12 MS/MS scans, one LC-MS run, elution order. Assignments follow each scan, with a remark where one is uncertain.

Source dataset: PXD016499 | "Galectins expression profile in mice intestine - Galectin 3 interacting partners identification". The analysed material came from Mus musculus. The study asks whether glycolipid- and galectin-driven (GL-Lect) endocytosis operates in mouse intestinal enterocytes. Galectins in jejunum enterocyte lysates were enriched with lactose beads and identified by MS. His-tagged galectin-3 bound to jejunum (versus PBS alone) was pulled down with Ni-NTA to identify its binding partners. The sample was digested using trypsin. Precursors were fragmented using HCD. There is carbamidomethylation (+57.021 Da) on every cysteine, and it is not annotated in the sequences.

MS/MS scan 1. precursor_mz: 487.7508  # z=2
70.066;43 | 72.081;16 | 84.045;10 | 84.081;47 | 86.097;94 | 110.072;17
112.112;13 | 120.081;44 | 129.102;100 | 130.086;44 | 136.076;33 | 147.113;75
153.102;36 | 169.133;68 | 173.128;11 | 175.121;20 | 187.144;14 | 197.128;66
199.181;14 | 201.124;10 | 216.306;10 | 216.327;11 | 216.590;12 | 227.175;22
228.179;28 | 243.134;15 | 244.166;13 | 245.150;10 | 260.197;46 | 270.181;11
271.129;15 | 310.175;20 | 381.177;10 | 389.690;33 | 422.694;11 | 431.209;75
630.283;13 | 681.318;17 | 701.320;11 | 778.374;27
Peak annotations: 147.113 y1 +K, 310.175 y2 +Y, 681.318 y5 +NEQ, 778.374 y6 +P, 389.690 y6^2, 197.128 b2 +(+26)-LG, 129.102 y1-H2O, 130.086 y1-NH3, 381.177 y6-NH3^2, 112.112 a1, 169.133 a2, 70.066 imm P, 84.045 imm E-H2O, 84.081 imm K-NH3, 86.097 imm L/I, 136.076 imm Y
First choice: (+26)-LGPNEQYK
Confidence: 65%
Competing matches: none close

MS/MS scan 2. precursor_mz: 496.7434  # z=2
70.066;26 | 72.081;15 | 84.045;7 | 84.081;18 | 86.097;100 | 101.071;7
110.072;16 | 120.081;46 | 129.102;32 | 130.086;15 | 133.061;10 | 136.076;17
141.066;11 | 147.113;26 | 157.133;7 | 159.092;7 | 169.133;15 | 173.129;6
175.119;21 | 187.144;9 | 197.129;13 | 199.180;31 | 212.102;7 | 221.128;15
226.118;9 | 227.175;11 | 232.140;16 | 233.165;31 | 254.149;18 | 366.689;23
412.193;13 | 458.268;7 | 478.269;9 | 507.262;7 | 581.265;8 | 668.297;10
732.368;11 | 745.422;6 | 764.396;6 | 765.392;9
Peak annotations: 175.119 y1 +R, 232.140 y2 +G, 581.265 y5 +SFD, 668.297 y6 +S, 197.129 b2 +(+26)-LG, 254.149 b3 +G, 169.133 a2, 86.097 imm L/I, 120.081 imm F
First choice: (+26)-LGGASSFDGR
Confidence: 85%
Competing matches: none close

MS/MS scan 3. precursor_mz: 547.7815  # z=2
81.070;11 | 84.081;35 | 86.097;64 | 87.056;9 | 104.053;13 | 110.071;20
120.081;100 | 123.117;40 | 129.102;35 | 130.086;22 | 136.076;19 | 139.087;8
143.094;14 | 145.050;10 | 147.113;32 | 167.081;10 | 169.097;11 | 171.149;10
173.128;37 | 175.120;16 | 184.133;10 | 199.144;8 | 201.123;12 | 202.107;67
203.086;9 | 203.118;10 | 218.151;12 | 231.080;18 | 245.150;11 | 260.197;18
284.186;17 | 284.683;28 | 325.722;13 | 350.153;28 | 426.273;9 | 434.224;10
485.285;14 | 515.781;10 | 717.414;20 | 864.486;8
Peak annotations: 147.113 y1 +K, 260.197 y2 +I, 717.414 y7, 864.486 y8 +F, 231.080 b2 +(+26)-M(ox)G, 129.102 y1-H2O, 130.086 y1-NH3, 167.081 b2-CH4SO, 203.086 a2, 350.153 a3, 515.781 precursor-CH4SO^2, 84.081 imm K-NH3, 86.097 imm L/I, 104.053 imm M, 120.081 imm F
First choice: (+26)-M(ox)GFGGTLEIK
Confidence: 35%
Competing matches: none close

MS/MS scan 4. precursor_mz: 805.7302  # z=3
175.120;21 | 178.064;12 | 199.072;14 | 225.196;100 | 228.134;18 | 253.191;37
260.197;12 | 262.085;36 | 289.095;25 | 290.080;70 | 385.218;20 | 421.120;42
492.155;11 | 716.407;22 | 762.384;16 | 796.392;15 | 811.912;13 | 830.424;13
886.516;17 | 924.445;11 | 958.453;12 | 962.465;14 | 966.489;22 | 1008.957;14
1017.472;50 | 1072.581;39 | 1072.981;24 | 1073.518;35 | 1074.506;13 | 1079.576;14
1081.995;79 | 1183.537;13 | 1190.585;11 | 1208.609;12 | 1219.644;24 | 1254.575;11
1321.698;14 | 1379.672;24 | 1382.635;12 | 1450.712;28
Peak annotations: 385.218 y3 +HTK, 830.424 y7, 924.445 y16^2, 1017.472 y18^2 +GE, 1081.995 y19^2 +E, 253.191 b2 +(+26)-LL, 1008.957 y18-NH3^2, 1072.981 y19-H2O^2, 225.196 a2
First choice: (+26)-LLEGEESRLESGMQNMSIHTK
Confidence: 30%
Competing matches: none close

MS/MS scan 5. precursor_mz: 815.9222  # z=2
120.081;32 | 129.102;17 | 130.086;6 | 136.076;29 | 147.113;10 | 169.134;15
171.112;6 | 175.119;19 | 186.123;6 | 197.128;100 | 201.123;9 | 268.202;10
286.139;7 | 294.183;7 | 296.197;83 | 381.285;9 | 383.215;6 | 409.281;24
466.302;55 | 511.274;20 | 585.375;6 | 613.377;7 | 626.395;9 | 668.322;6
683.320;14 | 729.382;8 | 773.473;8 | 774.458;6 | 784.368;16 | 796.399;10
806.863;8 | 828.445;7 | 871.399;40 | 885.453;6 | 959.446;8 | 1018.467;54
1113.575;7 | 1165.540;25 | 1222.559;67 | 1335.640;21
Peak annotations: 175.119 y1 +R, 383.215 y3 +HA, 511.274 y4 +Q, 683.320 y6 +GD, 784.368 y7 +T, 871.399 y8 +S, 1018.467 y9 +F, 1165.540 y10 +F, 1222.559 y11 +G, 1335.640 y12 +L, 668.322 y12^2, 197.128 b2 +(+26)-LG, 296.197 b3 +V, 409.281 b4 +L, 466.302 b5 +G, 613.377 b6 +F, 169.134 a2, 268.202 a3, 381.285 a4, 585.375 a6, 171.112 int. LG, 120.081 imm F
First choice: (+26)-LGVLGFFSTGDQHAR
Confidence: 90%
Competing matches: none close

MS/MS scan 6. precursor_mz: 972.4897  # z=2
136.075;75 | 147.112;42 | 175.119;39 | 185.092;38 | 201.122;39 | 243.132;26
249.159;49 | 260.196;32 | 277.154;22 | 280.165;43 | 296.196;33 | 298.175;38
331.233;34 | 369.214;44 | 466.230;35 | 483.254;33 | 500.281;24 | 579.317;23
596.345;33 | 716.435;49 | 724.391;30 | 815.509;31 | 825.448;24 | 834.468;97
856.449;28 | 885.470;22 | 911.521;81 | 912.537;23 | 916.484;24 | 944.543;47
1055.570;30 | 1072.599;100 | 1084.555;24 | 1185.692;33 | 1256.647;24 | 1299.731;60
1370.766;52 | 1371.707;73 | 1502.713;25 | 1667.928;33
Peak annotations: 147.112 y1 +K, 260.196 y2 +L, 500.281 y4 +SH(ox), 856.449 y7 +DQL, 1256.647 y11, 201.122 b2 +IS, 483.254 y4-NH3, 724.391 y6-NH3, 296.196 b3-H2O
First choice: ISIEMNGTLEDQLSH(ox)LK
Confidence: 40%
Competing matches: none close

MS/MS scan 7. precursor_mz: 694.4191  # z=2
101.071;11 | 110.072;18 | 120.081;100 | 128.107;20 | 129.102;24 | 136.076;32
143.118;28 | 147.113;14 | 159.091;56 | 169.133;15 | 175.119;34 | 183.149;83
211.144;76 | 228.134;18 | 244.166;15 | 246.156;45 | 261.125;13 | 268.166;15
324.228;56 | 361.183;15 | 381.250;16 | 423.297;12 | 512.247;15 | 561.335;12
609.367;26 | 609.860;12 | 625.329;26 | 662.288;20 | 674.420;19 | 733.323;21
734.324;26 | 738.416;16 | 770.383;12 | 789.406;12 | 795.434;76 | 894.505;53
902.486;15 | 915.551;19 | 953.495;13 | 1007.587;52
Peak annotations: 147.113 y1 +K, 244.166 y2 +P, 512.247 y4 +DH(ox), 625.329 y5 +L, 738.416 y6 +L, 795.434 y7 +G, 894.505 y8 +V, 1007.587 y9 +L, 609.367 y11^2 +PI, 268.166 b3 +GIP, 381.250 b4 +I, 129.102 y1-H2O, 143.118 a2, 324.228 int. IPI, 423.297 int. PILV, 110.072 imm H
First choice: GIPILVGLLDH(ox)PK
Confidence: 75%
Competing matches: none close

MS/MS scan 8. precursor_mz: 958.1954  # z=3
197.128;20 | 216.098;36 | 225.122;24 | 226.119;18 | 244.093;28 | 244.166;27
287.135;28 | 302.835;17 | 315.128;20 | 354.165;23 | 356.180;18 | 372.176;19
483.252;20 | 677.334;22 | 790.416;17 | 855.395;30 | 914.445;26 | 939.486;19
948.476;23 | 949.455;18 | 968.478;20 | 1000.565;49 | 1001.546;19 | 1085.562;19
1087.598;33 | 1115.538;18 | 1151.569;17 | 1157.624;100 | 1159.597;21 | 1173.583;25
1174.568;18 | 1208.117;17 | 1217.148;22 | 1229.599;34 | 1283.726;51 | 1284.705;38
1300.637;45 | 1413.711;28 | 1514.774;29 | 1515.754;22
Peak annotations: 244.166 y2 +PK, 1157.624 y11, 244.093 b2 +NE, 315.128 b3 +A, 855.395 b8-NH3, 216.098 a2, 287.135 a3
First choice: NEAEMLAINKVFKIIPGVVDGEFLPK as its M+1 isotope
Confidence: 45%
Competing matches: none close

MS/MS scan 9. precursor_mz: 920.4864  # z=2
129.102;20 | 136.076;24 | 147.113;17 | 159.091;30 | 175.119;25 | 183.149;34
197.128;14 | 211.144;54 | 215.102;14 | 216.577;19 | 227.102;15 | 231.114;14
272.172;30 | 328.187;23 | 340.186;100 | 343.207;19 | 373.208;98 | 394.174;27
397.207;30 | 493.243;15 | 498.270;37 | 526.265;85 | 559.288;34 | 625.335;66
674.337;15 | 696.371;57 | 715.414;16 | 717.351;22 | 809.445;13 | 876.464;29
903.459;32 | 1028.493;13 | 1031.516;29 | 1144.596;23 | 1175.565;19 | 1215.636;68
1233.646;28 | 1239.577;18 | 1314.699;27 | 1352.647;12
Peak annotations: 147.113 y1 +K, 373.208 y3 +PE, 559.288 y4 +W, 717.351 y6 +SA, 903.459 y8 +SV, 1031.516 y9 +Q, 1144.596 y10 +I, 1215.636 y11 +A, 1314.699 y12 +V, 211.144 b2 +(+26)-LA, 340.186 b3 +E, 526.265 b4 +W, 625.335 b5 +V, 696.371 b6 +A, 129.102 y1-H2O, 183.149 a2, 498.270 a4, 227.102 int. PE, 159.091 imm W
First choice: (+26)-LAEWVAIQSVSAWPEK
Confidence: 90%
Competing matches: none close

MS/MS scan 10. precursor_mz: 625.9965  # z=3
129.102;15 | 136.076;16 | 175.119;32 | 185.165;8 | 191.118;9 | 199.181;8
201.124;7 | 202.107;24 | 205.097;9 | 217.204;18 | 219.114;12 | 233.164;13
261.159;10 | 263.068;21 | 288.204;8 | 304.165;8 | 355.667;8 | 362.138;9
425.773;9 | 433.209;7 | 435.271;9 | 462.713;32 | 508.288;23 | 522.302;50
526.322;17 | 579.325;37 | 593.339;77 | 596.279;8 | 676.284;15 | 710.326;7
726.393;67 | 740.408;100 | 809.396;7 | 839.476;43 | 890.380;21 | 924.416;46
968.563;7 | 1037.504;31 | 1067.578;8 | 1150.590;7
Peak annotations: no assignments
First choice: not identified

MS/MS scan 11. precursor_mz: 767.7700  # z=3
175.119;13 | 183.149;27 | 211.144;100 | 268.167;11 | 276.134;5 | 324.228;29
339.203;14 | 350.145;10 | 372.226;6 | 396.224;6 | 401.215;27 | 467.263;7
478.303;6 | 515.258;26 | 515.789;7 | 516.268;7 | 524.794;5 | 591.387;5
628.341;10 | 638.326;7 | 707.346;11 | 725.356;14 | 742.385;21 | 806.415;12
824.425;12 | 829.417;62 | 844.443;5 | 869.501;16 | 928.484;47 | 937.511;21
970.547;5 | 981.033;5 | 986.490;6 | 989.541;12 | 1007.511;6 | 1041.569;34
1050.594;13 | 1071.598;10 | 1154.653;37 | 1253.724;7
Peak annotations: 175.119 y1 +R, 401.215 y3 +PE, 515.258 y4 +N, 628.341 y5 +L, 742.385 y6 +N, 829.417 y7 +S, 928.484 y8 +V, 1041.569 y9 +L, 1154.653 y10 +L, 1253.724 y11 +V, 989.541 y20^2, 211.144 b2 +(+26)-IA, 324.228 b3 +I, 478.303 b5 +PG, 591.387 b6 +L, 725.356 y6-NH3, 981.033 y20-NH3^2, 183.149 a2, 268.167 int. IPG, 339.203 int. AIPG, 396.224 int. PGLAG, 467.263 int. PGLAGA
First choice: (+26)-IAIPGLAGAGNSVLLVSNLNPER
Confidence: 85%
Competing matches: none close

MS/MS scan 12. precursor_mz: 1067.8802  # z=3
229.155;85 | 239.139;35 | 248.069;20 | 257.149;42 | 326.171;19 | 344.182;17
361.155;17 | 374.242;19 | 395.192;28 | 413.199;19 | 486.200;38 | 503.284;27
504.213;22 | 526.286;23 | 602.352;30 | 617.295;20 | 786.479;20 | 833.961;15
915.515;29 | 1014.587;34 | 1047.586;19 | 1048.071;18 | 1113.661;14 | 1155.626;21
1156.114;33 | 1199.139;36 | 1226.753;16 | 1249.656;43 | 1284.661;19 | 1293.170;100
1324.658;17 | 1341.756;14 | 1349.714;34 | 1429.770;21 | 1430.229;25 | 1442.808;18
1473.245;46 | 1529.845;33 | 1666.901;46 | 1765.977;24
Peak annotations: 374.242 y3 +NLK, 503.284 y4 +E, 602.352 y5 +V, 786.479 y7 +AI, 915.515 y8 +E, 1014.587 y9 +V, 1113.661 y10 +V, 1226.753 y11 +L, 1341.756 y12 +D, 1442.808 y13 +T, 1529.845 y14 +S, 1666.901 y15 +H, 833.961 y15^2, 1765.977 y16 +V, 1047.586 y20^2, 1155.626 y22^2 +TD, 1199.139 y23^2 +S, 1249.656 y24^2 +T, 1293.170 y25^2 +S, 1349.714 y26^2 +L, 1473.245 y28^2 +SC, 257.149 b2 +(ac)-TL, 344.182 b3 +S, 504.213 b4 +C, 617.295 b5 +L, 1284.661 y25-NH3^2, 239.139 b2-H2O, 326.171 b3-H2O, 486.200 b4-H2O, 229.155 a2, 248.069 int. SC, 361.155 int. LSC
First choice: (ac)-TLSCLSTSTDAASVVHSTDLVVEAIVENLK
Confidence: 85%
Competing matches: none close